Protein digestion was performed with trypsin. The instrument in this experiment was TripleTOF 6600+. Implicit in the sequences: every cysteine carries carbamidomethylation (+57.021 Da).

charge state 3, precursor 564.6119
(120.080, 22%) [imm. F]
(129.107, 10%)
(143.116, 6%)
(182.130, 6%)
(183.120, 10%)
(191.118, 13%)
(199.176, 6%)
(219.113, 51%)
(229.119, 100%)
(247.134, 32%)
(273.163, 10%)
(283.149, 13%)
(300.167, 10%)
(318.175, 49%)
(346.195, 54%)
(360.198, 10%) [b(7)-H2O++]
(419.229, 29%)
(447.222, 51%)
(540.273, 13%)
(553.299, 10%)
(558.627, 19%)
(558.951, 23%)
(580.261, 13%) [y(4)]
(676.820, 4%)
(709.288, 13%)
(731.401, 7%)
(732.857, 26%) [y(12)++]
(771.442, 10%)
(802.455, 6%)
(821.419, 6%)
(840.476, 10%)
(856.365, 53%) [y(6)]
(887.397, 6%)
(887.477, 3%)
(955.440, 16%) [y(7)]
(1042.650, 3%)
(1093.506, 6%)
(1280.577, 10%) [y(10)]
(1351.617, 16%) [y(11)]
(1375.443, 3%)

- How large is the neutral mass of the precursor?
  1690.814 Da [(m/z − 1.00728) × 3].

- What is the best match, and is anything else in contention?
    QVLATSHVFELCCK, probability 0.99

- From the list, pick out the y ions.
  y4, y6, y7, y10, y11 and y12.

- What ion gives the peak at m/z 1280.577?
  m/z 1280.577 is due to y(10), that is, the last 10 residues (TSHVFELCCK), charge 1+.